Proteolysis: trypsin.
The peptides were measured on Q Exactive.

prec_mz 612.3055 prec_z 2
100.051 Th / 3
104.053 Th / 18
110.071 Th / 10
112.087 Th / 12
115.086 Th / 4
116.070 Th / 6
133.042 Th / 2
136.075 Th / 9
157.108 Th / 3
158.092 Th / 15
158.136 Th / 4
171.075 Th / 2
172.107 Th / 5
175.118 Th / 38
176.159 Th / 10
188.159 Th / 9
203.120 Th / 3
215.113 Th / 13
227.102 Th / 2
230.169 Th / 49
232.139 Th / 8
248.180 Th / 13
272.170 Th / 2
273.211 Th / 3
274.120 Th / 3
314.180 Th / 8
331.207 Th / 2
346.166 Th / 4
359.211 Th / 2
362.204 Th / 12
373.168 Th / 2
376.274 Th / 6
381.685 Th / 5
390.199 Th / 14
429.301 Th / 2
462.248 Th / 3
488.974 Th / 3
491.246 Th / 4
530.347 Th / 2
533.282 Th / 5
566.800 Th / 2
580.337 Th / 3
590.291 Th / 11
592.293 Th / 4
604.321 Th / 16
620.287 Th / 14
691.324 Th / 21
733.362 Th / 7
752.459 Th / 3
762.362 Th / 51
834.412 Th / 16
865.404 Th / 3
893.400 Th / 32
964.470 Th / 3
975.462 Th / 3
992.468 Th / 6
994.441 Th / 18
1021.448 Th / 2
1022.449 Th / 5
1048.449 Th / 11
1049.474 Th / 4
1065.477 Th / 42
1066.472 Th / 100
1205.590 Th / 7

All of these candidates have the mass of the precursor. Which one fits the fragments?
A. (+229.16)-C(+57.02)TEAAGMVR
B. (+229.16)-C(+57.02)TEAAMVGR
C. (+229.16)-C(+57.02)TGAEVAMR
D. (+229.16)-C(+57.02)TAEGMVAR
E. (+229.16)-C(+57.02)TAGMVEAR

B fits best. b and y ions matched: 11 for A, 15 for B, 5 for C, 7 for D and 5 for E.

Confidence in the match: 0.99
Assignments: 762.36 [b5], 230.17 [whole tag], 175.12 [y1], 893.40 [b6], 691.32 [b4], 104.05 [immonium M], 834.41 [y8], 604.32 [y6], 158.09 [y1-NH3], 390.20 [b1], 620.29 [b3], 215.11 [y2-NH3], 112.09 [immonium R-NH3], 362.20 [a1], 232.14 [y2], 314.18 [y3-NH3], 733.36 [y7], 992.47 [b7], 533.28 [y5], 491.25 [b2], 592.29 [a3], 157.11 [y1-H2O], 462.25 [y4], 964.47 [a7], 865.40 [a6], 274.12 [int. AAM], 373.17 [int. TEAA], 133.04 [immonium C(cam)], 331.21 [y3]